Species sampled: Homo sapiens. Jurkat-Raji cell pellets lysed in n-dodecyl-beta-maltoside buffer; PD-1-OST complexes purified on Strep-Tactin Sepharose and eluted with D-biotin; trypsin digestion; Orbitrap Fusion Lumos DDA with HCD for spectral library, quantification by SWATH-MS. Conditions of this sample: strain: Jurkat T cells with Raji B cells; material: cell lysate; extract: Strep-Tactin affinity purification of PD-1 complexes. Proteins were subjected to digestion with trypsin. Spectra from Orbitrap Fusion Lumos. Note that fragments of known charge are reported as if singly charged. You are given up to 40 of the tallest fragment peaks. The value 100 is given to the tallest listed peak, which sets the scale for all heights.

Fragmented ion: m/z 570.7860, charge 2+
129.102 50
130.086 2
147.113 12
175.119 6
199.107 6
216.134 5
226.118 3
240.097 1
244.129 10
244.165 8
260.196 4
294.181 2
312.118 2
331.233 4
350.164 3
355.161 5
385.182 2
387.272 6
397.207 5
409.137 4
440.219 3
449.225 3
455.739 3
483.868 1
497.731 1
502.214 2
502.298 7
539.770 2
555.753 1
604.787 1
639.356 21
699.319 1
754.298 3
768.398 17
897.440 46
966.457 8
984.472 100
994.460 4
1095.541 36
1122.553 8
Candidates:
  (+57.02)-VSEEHDVLR, likely, 65%
Observed mass: 1139.557 Da
Fragment assignments: 129.10: a1; 175.12: y1; 216.13: a2; 226.12: b2-H2O; 244.13: b2; 355.16: b3-H2O; 387.27: y3; 440.22: y7-H2O 2+; 449.23: y7 2+; 502.21: b4; 502.30: y4; 639.36: y5; 754.30: b6; 768.40: y6; 897.44: y7; 966.46: b8; 984.47: y8